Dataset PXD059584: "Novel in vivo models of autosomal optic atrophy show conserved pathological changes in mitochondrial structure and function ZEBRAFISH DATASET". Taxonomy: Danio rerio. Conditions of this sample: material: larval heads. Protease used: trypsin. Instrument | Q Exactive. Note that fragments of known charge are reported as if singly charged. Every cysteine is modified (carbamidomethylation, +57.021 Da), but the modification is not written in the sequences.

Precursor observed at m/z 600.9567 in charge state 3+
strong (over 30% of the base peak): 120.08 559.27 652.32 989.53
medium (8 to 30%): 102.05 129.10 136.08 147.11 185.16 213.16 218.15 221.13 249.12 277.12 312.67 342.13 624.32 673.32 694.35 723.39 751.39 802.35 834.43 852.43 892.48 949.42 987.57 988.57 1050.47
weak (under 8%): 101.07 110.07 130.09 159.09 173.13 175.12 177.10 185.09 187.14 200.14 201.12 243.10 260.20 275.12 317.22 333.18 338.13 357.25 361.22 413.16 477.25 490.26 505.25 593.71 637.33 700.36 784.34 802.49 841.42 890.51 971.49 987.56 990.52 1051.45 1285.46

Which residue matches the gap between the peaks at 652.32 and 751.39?
Delta = 99.07; match: valine (V) (residue mass 99.07).

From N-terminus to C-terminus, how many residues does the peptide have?
Residue count: 16.

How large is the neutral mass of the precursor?
Applying (m/z − 1.00728) × 3 yields 1799.848 Da.

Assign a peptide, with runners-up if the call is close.
SRGFGFVTFENPEDAK
Confidence: near certain
Close rivals: nothing close

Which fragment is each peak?
120.08,F immonium
652.32,b6
559.27,y5
673.32,y6
852.43,b8
751.39,b7
129.10,y1-H2O
802.35,y7
221.13,internal TF-CO
723.39,a7
624.32,a6
147.11,y1
342.13,internal PED
949.42,y8
277.12,internal FE
249.12,internal TF
218.15,y2
102.05,E immonium
834.43,b8-H2O
1050.47,y9
201.12,y2-NH3
130.09,y1-NH3
333.18,y3
477.25,a5
784.34,y7-H2O
200.14,y2-H2O
505.25,b5
413.16,internal PEDA

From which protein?
Cold inducible RNA binding protein b isoform X1 (cirbpb, A0AC58IF24), residues 45 to 60.